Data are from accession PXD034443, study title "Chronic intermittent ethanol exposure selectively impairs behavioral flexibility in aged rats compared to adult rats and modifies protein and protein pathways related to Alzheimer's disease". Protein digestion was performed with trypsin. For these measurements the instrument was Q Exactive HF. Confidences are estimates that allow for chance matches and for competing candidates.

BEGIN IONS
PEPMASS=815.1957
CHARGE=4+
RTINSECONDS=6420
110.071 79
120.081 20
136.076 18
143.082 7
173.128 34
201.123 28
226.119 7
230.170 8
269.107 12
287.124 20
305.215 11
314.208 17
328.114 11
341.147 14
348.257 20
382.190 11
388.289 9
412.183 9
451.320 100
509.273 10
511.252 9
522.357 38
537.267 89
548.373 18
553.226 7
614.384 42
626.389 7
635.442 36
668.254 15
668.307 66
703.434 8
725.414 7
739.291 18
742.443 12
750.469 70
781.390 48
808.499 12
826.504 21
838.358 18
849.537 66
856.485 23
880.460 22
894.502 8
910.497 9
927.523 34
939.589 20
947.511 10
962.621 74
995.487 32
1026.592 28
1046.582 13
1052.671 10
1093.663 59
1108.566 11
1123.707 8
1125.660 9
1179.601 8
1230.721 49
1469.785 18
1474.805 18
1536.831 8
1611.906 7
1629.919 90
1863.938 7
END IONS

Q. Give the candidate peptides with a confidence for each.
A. TVLLSLQALLAAAEPDDPQDAVVANQYK(+304.21)
P(correct): 99%

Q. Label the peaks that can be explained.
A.
136.076 immonium Y
173.128 a2
201.123 b2
305.215 intact tag
314.208 b3
328.114 int PDD
341.147 int DPQ
412.183 int PQDA
451.320 y1
511.252 int PQDAV
553.226 int PDDPQ
614.384 y2
668.254 int PDDPQD
725.414 y3-NH3
742.443 y3
808.499 b8-H2O
826.504 b8
856.485 y4
910.497 y5-NH3
927.523 y5
939.589 b9
1026.592 y6
1052.671 b10
1123.707 b11
1125.660 y7
1536.831 y11
1863.938 y14

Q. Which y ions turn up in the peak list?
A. y1, y2, y3, y4, y5, y6, y7, y11 and y14.

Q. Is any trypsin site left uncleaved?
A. No.

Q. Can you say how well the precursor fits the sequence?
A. The theoretical value, m/z 815.1952, yields a relative error of +0.7 ppm.